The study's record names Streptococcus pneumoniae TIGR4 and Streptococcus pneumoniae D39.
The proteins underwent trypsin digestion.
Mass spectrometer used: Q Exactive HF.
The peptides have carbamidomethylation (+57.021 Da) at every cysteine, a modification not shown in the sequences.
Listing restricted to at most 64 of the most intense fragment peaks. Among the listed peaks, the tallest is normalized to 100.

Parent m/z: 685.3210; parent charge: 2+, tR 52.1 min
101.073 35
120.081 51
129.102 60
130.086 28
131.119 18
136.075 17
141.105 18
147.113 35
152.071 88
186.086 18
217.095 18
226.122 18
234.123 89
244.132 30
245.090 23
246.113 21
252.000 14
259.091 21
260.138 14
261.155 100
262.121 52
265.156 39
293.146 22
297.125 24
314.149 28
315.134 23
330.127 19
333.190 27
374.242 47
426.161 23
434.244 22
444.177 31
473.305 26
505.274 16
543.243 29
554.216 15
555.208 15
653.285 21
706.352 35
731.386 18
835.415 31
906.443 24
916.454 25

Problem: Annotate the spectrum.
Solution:
234.123	a2
129.102	y1-H2O
262.121	b2
120.081	immonium F
706.352	y7
147.113	y1
130.086	y1-NH3
333.190	y2
906.443	y9
245.090	b2-NH3
434.244	y3
505.274	y4

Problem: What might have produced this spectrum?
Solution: NFTTAEGGSATWK [99%]

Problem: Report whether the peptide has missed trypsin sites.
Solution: Count: 0.